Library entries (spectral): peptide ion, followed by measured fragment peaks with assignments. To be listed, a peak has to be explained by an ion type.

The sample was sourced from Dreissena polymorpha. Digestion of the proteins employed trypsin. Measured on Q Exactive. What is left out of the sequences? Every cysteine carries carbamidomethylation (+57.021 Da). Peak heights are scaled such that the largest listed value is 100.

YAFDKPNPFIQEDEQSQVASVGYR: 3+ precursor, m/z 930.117
207.112 39 a2
212.102 11 int. PN
216.097 7 int. QS
217.133 6 int. PF-CO
235.108 38 b2
240.097 11 int. QE-H2O
242.150 5 int. IQ
244.129 6 int. DK
245.076 16 int. ED
245.128 11 int. PF
258.108 11 int. QE
315.166 6 int. SQV
373.135 12 int. QED
378.179 6 y3-NH3
395.204 43 y3
467.225 12 b8 2+
486.272 6 int. PFIQ
494.271 18 y4
497.203 13 b4
569.309 6 int. PNPFI
581.304 47 y5
652.342 100 y6
730.339 5 int. PFIQED
751.410 60 y7
789.360 5 y14-H2O 2+
836.396 30 b7
862.445 12 y8-NH3
879.469 34 y8
966.502 73 y9
1077.534 13 y10-NH3
1080.508 26 b9
1094.557 34 y10
1193.602 27 b10
1205.592 12 y11-H2O
1223.595 27 y11
1277.604 5 y22 2+
1321.620 15 y12-NH3
1338.626 31 y12
1449.675 5 y13-H2O
1450.692 6 b12
1467.679 25 y13
1578.697 16 y14-NH3
1595.721 19 y14
Chance of being right: 90%

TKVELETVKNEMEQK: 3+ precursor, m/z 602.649
129.102 100 y1-H2O
130.086 10 y1-NH3
147.112 13 y1
212.140 5 b2-H2O
230.150 11 b2
257.162 6 y2-H2O
258.144 11 y2-NH3
275.173 6 y2
329.217 4 b3
342.202 3 int. VEL
386.203 5 y3-H2O
535.251 5 y4
674.840 4 y11 2+
739.360 5 y12 2+
778.341 9 y6
780.376 2 y13-NH3 2+
788.898 7 y13 2+
906.433 9 y7
1005.498 4 y8
1106.546 5 y9
Chance of being right: 99%

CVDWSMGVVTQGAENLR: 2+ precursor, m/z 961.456
133.043 18 a1
159.092 16 immonium W
173.128 59 int. VT-CO
175.119 42 y1
201.123 40 int. VT
232.112 67 a2
260.106 28 b2
288.202 31 y2
375.132 77 b3
494.264 20 y9 2+
659.354 28 y6
787.401 19 y7
888.456 63 y8
987.523 85 y9
1086.596 19 y10
1143.610 100 y11
1274.649 68 y12
1361.680 90 y13
1547.777 25 y14
1662.784 29 y15
Chance of being right: 90%